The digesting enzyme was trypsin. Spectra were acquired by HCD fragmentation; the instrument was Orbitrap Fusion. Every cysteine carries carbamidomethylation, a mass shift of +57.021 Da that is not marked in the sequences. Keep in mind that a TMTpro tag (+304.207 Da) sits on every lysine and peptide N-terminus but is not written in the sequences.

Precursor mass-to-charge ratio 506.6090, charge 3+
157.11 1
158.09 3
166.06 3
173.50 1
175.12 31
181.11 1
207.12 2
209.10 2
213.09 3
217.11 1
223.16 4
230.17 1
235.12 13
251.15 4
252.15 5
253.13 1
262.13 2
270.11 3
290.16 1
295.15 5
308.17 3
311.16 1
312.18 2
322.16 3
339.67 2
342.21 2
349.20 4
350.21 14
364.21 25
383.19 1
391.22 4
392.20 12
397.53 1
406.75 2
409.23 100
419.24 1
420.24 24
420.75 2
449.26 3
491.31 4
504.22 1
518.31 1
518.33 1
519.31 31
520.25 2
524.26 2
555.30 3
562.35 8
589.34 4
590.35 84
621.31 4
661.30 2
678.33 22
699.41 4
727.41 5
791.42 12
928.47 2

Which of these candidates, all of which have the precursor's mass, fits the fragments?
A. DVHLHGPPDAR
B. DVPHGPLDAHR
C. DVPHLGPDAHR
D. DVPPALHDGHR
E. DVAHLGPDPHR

The answer is E. Counting the matched b and y ions gives 4 for A, 4 for B, 4 for C, 4 for D and 18 for E.

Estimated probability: 99%
Fragment ions: 157.11 -> y1-H2O, 158.09 -> y1-NH3, 175.12 -> y1, 181.11 -> internal-AH-CO, 207.12 -> internal-PH-CO, 209.10 -> internal-AH, 213.09 -> internal-PD, 223.16 -> internal-HL-CO, 235.12 -> internal-PH, 251.15 -> internal-HL, 270.11 -> internal-GPD, 295.15 -> y2-NH3, 308.17 -> internal-VAH, 311.16 -> y5^2+, 312.18 -> y2, 339.67 -> y6^2+, 364.21 -> b4^2+, 383.19 -> internal-LGPD, 391.22 -> y3-H2O, 392.20 -> y3-NH3, 409.23 -> y3, 420.24 -> b1, 420.75 -> b5^2+, 449.26 -> b6^2+, 491.31 -> a2, 519.31 -> b2, 524.26 -> y4, 555.30 -> b8^2+, 562.35 -> a3, 590.35 -> b3, 621.31 -> y5, 661.30 -> y6-NH3, 678.33 -> y6, 699.41 -> a4, 727.41 -> b4, 791.42 -> y7, 928.47 -> y8